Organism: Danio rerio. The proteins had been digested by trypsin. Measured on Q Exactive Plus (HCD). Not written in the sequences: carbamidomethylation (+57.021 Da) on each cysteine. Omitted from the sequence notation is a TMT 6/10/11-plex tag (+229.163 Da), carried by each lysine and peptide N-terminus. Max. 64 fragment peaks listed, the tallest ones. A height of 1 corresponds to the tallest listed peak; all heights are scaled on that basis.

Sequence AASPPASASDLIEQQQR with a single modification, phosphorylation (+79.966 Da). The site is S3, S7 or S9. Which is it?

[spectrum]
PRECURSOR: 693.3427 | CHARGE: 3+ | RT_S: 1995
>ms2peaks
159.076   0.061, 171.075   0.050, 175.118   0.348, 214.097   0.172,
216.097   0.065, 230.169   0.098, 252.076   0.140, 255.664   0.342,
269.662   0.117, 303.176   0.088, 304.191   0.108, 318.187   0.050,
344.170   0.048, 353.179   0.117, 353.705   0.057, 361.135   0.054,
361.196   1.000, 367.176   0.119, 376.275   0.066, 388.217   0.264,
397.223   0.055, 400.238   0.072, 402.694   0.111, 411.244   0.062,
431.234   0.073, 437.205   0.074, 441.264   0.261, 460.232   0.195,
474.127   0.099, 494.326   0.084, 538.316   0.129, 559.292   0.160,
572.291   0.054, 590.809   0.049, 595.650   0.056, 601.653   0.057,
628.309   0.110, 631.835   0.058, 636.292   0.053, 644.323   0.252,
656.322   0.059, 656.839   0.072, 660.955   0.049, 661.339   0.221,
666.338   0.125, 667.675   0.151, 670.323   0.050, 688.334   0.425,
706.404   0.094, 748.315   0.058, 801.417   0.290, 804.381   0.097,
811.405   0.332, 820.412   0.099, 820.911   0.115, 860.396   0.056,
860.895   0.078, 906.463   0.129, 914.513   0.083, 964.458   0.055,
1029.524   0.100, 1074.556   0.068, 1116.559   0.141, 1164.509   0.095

Placement on S3 fits b4 at 636.292 and b6 at 804.381; placement on S7 does not. There is a fit between b4 at 636.292, b6 at 804.381 and y9 at 1116.559 and S3, and none between b4 at 636.292, b6 at 804.381 and y9 at 1116.559 and S9. The peptide is AAS(ph)PPASASDLIEQQQR; the site is S3.

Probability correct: 0.99
Annotation: y5 (688.334); y1 (175.118); y6 (801.417); b3-H3PO4 (441.264); y4 (559.292); y9 (1116.559); b4-H3PO4 (538.316); internal PPAS (353.179); y8 (1029.524); cleaved tag (230.169); b6 (804.381); b10 (1164.509); b6-H3PO4 (706.404); y2 (303.176); y3 (431.234); internal SASD (361.135); b4 (636.292); y5-H2O (670.323)